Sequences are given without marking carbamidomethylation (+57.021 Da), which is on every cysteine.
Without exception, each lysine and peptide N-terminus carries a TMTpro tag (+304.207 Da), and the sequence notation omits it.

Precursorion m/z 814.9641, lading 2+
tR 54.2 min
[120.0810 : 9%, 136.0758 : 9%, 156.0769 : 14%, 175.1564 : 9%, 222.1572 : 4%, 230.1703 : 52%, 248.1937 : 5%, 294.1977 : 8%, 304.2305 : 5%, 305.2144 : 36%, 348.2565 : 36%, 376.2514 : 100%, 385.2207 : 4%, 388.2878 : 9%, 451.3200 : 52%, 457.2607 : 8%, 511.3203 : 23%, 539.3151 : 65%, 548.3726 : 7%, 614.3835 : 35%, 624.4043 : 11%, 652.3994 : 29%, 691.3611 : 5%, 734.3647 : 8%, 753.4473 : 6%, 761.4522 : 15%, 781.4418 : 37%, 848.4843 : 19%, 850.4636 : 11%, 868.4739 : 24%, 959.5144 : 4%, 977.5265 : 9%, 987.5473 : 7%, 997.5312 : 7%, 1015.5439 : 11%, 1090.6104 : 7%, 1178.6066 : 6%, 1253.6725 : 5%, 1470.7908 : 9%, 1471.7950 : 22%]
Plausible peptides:
  AYLESFYK, 0.99
Modifications: only the fixed ones
Formula: C66[13C]14H119N11[15N]4O20
Precursor mass error: +1.8 ppm
Explained intensity: 77%
Bond coverage: 7 of 7
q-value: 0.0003
Organism: Rattus norvegicus
Stretches of unproven order: none
Explained peaks:
[120.0810 : 9% (imm F), 136.0758 : 9% (imm Y), 156.0769 : 14% (n/a), 175.1564 : 9% (n/a), 222.1572 : 4% (n/a), 230.1703 : 52% (n/a), 248.1937 : 5% (n/a), 294.1977 : 8% (n/a), 304.2305 : 5% (n/a), 305.2144 : 36% (intact tag), 348.2565 : 36% (a1), 376.2514 : 100% (b1), 385.2207 : 4% (n/a), 388.2878 : 9% (n/a), 451.3200 : 52% (y1), 457.2607 : 8% (n/a), 511.3203 : 23% (a2), 539.3151 : 65% (b2), 548.3726 : 7% (n/a), 614.3835 : 35% (y2), 624.4043 : 11% (a3), 652.3994 : 29% (b3), 691.3611 : 5% (n/a), 734.3647 : 8% (n/a), 753.4473 : 6% (a4), 761.4522 : 15% (y3), 781.4418 : 37% (b4), 848.4843 : 19% (y4), 850.4636 : 11% (b5-18), 868.4739 : 24% (b5), 959.5144 : 4% (y5-18), 977.5265 : 9% (y5), 987.5473 : 7% (a6), 997.5312 : 7% (b6-18), 1015.5439 : 11% (b6), 1090.6104 : 7% (y6), 1178.6066 : 6% (b7), 1253.6725 : 5% (y7), 1470.7908 : 9% (n/a), 1471.7950 : 22% (n/a)]

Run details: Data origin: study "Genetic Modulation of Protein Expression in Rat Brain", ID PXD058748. The sample originates from Rattus norvegicus. Conditions of this sample: material: whole brain. Protein digestion was performed with trypsin. MS2 spectra: HCD, acquired on Orbitrap Fusion.